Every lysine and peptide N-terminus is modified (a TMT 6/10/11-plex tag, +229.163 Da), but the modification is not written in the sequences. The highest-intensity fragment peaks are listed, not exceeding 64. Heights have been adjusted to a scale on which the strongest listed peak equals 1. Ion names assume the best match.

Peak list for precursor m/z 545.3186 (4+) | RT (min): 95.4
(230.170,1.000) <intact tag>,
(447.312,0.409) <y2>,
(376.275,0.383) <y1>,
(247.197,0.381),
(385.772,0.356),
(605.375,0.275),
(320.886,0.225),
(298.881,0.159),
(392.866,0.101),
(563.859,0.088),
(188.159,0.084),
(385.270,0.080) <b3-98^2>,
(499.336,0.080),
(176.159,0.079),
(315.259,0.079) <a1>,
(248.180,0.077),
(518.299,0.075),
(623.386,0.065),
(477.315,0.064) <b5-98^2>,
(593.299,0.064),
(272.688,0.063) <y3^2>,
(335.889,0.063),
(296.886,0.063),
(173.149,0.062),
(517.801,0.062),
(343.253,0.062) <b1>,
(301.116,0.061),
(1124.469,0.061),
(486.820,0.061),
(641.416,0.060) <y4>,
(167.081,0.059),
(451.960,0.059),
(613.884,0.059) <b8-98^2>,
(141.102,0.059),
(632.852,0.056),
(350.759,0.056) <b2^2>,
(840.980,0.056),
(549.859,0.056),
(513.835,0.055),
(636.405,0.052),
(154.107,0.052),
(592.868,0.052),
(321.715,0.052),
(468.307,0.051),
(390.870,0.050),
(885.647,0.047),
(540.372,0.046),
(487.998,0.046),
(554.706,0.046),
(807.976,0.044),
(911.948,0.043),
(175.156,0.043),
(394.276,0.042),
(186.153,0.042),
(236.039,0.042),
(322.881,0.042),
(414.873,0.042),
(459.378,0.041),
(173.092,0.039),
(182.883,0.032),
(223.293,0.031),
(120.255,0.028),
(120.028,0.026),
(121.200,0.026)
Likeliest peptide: IKS(ph)PSATTAAAPPAK (confidence 0.80) / IKSPS(ph)ATTAAAPPAK (confidence 0.15)
The peaks do not settle the modification site.
Measured neutral mass: 2177.245 Da

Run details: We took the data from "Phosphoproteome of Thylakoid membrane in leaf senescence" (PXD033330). The analysed material came from Arabidopsis thaliana. The study asks how the thylakoid kinase STN7 affects leaf senescence in Arabidopsis. Thylakoid membrane proteomes and phosphoproteomes from wild type and stn7 mutant leaves across senescence were compared using 6-plex TMT labelling, with all conditions mixed in each run. Sample conditions: material: leaf thylakoid membrane; extract: phosphopeptides (Fe3+-NTA IMAC enrichment); fraction: 03. The protein sample was treated with trypsin for digestion. MS/MS acquired on Q Exactive.